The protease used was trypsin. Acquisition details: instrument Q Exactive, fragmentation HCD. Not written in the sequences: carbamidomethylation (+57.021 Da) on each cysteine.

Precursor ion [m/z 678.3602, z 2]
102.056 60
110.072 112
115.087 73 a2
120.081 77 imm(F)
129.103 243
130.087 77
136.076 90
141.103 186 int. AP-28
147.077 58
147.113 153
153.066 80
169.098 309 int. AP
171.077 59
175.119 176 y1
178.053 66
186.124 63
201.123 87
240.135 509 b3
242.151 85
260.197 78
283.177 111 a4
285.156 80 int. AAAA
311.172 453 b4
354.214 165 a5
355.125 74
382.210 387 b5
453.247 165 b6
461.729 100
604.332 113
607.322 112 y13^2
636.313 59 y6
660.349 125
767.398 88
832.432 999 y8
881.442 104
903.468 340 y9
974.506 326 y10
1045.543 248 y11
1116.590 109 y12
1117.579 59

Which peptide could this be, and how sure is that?
AAPAAAAPVFAAGDR [high]